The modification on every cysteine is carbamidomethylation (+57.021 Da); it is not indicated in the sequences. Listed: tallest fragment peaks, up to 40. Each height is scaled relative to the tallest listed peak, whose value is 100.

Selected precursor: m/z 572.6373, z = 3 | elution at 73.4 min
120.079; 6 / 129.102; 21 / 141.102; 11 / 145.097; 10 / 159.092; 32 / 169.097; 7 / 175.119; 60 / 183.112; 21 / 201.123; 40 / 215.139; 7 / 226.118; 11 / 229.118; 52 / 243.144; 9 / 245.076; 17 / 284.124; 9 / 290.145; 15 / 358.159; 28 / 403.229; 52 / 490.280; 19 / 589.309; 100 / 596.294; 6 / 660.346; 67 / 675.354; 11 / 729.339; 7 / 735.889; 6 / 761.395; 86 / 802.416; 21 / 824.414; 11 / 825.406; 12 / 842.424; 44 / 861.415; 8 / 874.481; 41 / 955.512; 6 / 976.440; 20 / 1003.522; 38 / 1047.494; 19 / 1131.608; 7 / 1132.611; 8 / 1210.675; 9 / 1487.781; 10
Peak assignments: {"Imm-W": 159.09, "y1": 175.12, "a2": 201.12, "int. IT": 215.14, "b2": 229.12, "int. NK": 243.14, "int. DE": 245.08, "y2": 290.15, "b3": 358.16, "y3": 403.23, "y4": 589.31, "y5": 660.35, "y12-NH3++": 735.89, "y6": 761.40, "b7-H2O": 824.41, "b7-NH3": 825.41, "b7": 842.42, "y7": 874.48, "b8": 955.51, "y8": 1003.52, "y9": 1131.61, "y9 iso1": 1132.61, "y12": 1487.78}
Proposed peptide: LDELNKEITAWLDR [99%]
Modifications: none | Formula: C76H122N20O25 | Mass error: +0.6 ppm | Taxon: Sordaria macrospora | Measured neutral mass: 1714.890 Da

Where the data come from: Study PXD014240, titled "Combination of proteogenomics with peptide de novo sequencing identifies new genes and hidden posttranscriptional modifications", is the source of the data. Organism(s): Sordaria macrospora. Sample details: strain: R19027 (wild type); genotype: wild type; genome: PRJNA391581; material: mycelium; time: 7 days; medium: BMM liquid medium; method: trypsin digestion, pH 8. Digested with trypsin.